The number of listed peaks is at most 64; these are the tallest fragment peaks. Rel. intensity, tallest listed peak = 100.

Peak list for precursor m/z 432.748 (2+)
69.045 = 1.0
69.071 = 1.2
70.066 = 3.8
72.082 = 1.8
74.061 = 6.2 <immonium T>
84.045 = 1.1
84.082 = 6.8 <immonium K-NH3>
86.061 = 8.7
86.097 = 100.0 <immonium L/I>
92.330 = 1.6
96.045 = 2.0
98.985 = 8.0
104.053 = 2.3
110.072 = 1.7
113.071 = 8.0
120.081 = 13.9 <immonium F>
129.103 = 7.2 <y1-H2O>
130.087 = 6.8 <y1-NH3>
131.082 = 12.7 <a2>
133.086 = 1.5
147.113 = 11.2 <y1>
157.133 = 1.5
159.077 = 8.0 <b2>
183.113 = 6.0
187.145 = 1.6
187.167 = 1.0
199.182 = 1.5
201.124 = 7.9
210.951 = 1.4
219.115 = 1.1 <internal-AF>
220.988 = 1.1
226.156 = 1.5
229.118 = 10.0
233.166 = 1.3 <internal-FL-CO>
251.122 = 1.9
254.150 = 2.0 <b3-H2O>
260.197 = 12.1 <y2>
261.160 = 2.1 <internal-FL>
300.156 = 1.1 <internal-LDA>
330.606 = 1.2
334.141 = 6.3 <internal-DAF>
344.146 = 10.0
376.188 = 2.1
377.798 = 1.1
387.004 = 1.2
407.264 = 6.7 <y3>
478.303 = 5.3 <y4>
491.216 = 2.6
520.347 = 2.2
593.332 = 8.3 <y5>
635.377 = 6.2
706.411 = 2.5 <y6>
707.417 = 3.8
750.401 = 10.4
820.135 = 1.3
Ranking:
1) GTLDAFLK (99%)
Backbone bonds with an ion: 6 of 7
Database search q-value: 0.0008
Measured neutral mass: 863.481 Da
Residues the ladder does not order: G1-T2
Probable second peptide in the scan: LDDLFLK (2+, m/z 432.25): 229.118 b2 | 344.146 b3 | 520.347 y4 | 635.377 y5 | 750.401 y6

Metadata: The biological source of the sample is Mus musculus. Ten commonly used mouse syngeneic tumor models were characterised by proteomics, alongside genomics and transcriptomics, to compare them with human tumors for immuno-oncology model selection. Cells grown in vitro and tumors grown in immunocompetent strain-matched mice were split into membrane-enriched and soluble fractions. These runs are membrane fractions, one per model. Sample conditions: strain: RENCA; tumor type: renal cancer; extract: membrane-enriched fraction. Protein digestion was performed with trypsin. Acquisition details: instrument Q Exactive, fragmentation HCD.